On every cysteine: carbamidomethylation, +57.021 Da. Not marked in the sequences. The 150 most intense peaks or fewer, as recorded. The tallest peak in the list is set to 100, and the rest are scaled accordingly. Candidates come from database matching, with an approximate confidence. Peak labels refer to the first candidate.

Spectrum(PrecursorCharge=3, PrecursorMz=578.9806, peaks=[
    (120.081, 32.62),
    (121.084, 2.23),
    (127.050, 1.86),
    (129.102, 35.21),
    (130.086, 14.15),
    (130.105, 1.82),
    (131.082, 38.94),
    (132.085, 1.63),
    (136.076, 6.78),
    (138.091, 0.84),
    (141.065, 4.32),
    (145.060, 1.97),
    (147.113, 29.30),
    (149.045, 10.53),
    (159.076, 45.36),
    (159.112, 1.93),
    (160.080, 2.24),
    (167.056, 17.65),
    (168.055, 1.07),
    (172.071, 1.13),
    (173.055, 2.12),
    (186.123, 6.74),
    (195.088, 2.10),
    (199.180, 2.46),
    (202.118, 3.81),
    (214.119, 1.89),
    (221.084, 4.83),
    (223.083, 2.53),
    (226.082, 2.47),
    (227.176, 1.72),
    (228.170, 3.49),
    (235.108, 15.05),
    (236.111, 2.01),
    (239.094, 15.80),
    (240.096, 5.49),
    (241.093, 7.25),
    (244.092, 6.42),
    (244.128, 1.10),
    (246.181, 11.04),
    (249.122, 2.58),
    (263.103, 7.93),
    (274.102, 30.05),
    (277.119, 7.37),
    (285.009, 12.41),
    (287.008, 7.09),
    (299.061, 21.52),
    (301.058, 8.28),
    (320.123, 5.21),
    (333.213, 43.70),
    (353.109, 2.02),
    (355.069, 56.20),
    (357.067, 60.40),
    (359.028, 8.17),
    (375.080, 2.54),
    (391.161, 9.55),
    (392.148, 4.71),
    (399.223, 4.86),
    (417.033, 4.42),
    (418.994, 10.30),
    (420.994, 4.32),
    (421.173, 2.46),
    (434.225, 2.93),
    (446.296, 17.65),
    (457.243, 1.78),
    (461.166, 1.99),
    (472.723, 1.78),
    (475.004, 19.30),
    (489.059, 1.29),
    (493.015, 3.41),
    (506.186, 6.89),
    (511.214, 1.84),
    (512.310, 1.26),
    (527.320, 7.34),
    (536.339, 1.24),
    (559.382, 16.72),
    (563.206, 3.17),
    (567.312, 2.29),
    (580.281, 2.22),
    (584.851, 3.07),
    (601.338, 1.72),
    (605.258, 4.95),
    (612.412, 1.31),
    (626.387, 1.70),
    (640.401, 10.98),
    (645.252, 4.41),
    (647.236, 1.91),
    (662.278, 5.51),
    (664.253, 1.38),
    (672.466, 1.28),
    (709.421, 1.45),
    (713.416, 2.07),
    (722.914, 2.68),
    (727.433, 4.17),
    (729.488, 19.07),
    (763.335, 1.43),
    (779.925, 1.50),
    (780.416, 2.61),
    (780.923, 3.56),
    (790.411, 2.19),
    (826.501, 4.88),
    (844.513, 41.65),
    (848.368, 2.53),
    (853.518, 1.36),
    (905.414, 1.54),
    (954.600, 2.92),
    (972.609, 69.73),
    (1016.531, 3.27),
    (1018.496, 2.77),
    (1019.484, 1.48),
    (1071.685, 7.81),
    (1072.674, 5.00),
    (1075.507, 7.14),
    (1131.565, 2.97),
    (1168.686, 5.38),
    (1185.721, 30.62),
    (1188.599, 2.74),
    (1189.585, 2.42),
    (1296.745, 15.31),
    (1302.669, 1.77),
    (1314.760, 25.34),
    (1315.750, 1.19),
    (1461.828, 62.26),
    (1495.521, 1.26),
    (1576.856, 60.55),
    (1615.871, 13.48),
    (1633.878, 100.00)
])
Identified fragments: 147.113 [y1 +K], 246.181 [y2 +V], 333.213 [y3 +S], 446.296 [y4 +I], 559.382 [y5 +L], 672.466 [y6 +L], 729.488 [y7 +G], 844.513 [y8 +D], 972.609 [y9 +K], 1071.685 [y10 +V], 536.339 [y10++], 1185.721 [y11 +N], 1314.760 [y12 +E], 1461.828 [y13 +F], 1576.856 [y14 +D], 1633.878 [y15 +G], 159.076 [b2 +TG], 274.102 [b3 +D], 421.173 [b4 +F], 664.253 [b6 +EN], 129.102 [y1-H2O], 130.086 [y1-NH3], 228.170 [y2-H2O], 826.501 [y8-H2O], 954.600 [y9-H2O], 1168.686 [y11-NH3], 584.851 [y11-NH3++], 1296.745 [y12-H2O], 779.925 [y14-H2O++], 780.416 [y14-NH3++], 1615.871 [y15-H2O], 141.065 [b2-H2O], 647.236 [b6-NH3], 131.082 [a2], 145.060 [int(GD-CO)], 173.055 [int(GD)], 186.123 [int(NV-CO)], 199.180 [int(LL-CO)], 214.119 [int(NV)], 226.082 [int(EN-H2O)], 227.176 [int(LL)], 235.108 [int(DF-CO)], 244.092 [int(EN)], 244.128 [int(KD)], 249.122 [int(FE-CO)], 263.103 [int(DF)], 277.119 [int(FE)], 320.123 [int(GDF)], 391.161 [int(FEN)], 392.148 [int(DFE)], 399.223 [int(DGLL)], 457.243 [int(NVKD)], 506.186 [int(DFEN)], 120.081 [imm F], 121.084 [imm F M+1], 130.105 [y1-H2O M+1], 132.085 [a2 M+1], 160.080 [b2 M+1], 236.111 [int(DF-CO) M+1], 780.923 [y14-NH3++ M+1]
Best hit: TGDFENVKDGLLISVK
Estimated confidence: 99%
PTMs: none
Monoisotopic mass: 1733.9200 Da
Precursor mass error: +0.0 ppm
Backbone bonds with an ion: 15 of 15
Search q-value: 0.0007
Species: Flavobacterium johnsoniae
Termini: one end was not made by the enzyme

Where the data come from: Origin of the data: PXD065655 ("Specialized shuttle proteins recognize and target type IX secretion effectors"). Organism(s): Flavobacterium johnsoniae. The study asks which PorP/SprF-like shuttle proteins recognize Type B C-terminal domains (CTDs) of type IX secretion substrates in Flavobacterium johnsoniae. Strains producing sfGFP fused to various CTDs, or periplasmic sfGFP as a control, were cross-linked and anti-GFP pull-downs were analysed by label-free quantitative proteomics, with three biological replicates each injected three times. The sample: strain: CJ1827 (streptomycin-resistant derivative of ATCC 17061); material: cell lysate; medium: Casitone Yeast Extract (CYE); extract: anti-GFP co-immunoprecipitation after DSSO cross-linking. Digest: trypsin. Measurements were performed with Q Exactive Plus as the instrument. Peaks come from MaxQuant's processed lists, in which most multiply charged fragments are given as 1+.